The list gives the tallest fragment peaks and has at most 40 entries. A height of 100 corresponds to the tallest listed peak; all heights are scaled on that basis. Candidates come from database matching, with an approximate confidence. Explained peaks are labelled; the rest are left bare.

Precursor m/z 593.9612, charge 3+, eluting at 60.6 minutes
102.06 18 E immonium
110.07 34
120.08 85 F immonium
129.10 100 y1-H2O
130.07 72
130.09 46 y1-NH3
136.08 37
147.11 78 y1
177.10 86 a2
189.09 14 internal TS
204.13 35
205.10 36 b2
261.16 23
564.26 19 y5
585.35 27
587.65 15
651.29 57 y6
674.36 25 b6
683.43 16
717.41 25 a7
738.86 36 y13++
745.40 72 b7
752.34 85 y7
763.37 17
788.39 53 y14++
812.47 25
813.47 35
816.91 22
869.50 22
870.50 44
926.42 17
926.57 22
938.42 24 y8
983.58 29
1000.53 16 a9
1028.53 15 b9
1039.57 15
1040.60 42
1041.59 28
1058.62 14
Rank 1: GFVVRDAPWTSNSSEK
Confidence: very strong, 99%
Mods: none
Molecular formula: C78H118N22O26
Theoretical neutral mass: 1778.8588 Da
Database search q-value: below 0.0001
Protein match: Vigilin (Hdlbp, Q8VDJ3)
Species: Mus musculus
Precursor neutral mass: 1778.862 Da
Order not fixed by the main ion series: G1-F2, V4-D6, N12-E15

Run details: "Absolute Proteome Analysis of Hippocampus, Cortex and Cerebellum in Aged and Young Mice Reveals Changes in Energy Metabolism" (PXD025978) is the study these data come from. Sample source (organism): Mus musculus. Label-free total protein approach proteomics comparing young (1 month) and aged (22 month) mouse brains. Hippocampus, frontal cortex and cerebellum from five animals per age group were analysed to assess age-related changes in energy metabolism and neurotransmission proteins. Experimental condition: strain: C57BL/10J; extract: SDS lysate, MED FASP LysC and trypsin digest. Peptides were produced with trypsin as the protease. The peptide ions were fragmented by HCD; the mass spectrometer was Q Exactive HF.